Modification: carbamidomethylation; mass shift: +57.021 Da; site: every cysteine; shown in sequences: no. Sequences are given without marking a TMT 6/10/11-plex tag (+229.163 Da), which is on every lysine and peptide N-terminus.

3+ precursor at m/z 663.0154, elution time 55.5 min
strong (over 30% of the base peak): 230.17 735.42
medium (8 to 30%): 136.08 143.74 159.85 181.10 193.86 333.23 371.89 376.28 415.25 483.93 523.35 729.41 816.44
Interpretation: NALSNSLYCPDFK 99%
Mods: only the fixed ones; Molecular formula: C83[13C]8H141N19[15N]2O26S; Intensity explained: 69%; Cleavages seen: 6 of 12; From protein: Cytochrome b-c1 complex subunit 2, mitochondrial (uqcrc2b, Q6IQ59); Protein's organism: Danio rerio; Residues the ladder does not order: N1-A2, L3-N5, L7-C9, P10-D11
Matched peaks:
136.08,immonium Y
230.17,cleaved tag
376.28,y1
415.25,b2
523.35,y2
729.41,b5
735.42,y4
816.44,b6

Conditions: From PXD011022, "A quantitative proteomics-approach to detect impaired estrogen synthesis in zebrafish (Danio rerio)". The origin of the sample is Danio rerio. The sample: material: testis; time: 21 days exposure. Digestion was done with trypsin. Measurements were performed with Q Exactive as the instrument.